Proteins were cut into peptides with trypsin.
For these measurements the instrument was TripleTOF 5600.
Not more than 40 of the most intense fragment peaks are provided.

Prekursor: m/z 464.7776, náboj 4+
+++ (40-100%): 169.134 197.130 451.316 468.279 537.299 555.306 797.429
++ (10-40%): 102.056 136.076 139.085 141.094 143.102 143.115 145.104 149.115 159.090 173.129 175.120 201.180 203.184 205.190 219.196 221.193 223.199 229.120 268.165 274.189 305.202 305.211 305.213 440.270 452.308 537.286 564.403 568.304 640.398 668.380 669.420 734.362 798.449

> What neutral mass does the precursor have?
Mass (neutral) 1855.081 Da, computed as (m/z − 1.00728) × 4.

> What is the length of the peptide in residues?
Residues: 11.

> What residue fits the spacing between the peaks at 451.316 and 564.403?
The residue mass of leucine or isoleucine (L/I) is 113.084, which matches the gap of 113.087.

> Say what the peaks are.
y(1) +K[iTRAQ8plex] 451.316 | y(2) +L 564.403 | b(1) +[iTRAQ8plex]-Y 468.279 | b(2) +S 555.306 | b(3) +L 668.380 | b(4) +E 797.429 | y(2)-NH3++ 274.189 | b(2)-H2O 537.299 | a(3) 640.398 | int(PVA) 268.165 | imm E 102.056 | imm Y 136.076 | intact tag 305.211

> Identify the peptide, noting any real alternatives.
[iTRAQ8plex]-YSLEPVAVELK[iTRAQ8plex]
How sure: high